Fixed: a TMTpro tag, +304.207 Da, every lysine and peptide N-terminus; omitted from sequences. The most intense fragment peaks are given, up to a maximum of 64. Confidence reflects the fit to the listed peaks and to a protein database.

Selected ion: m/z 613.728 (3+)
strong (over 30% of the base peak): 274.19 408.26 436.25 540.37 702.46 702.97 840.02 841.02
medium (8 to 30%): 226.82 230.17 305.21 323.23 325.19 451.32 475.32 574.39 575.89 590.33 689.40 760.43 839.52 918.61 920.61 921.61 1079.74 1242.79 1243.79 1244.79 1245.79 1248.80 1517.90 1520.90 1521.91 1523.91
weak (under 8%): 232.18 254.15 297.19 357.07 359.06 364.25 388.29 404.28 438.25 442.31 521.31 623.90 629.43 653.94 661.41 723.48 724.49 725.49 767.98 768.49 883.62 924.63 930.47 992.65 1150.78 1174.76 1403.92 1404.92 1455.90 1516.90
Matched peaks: y1 = 451.32, y2 = 883.62, y2^2 = 442.31, y4 = 1079.74, y4^2 = 540.37, y5 = 1150.78, y5^2 = 575.89, y7^2 = 653.94, y8 = 1403.92, y8^2 = 702.46, b1 = 436.25, b3 = 590.33, b4 = 689.40, b5 = 760.43, a1 = 408.26, internal-PGV = 254.15, internal-PGVA = 325.19, internal-PGVAPV = 521.31, internal-PVK = 629.43, intact tag = 305.21, y8^2 iso1 = 702.97, y8 iso1 = 1404.92
Peptide: MPGVAPVKK
Est. probability: 99%
Molecular formula: C66[13C]21H150N14[15N]6O19S | Backbone bonds with an ion: 7 of 8 | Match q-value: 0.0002 | Protein: Flp pilus assembly protein TadA (TadA, Q6MRH3) | Protein positions: 729-737 | Taxon: Bdellovibrio bacteriovorus | Order taken from the database: P6-V7

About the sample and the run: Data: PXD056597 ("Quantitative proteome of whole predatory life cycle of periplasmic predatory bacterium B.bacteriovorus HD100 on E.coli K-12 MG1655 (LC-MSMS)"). Sampled organism(s): Bdellovibrio bacteriovorus HD100. Sample details: strain: HD100 and K-12 MG1655; material: cell pellet; genotype: wild type; medium: Ca/HEPES buffer. The digest was prepared with trypsin. Data acquired on Orbitrap Fusion Lumos.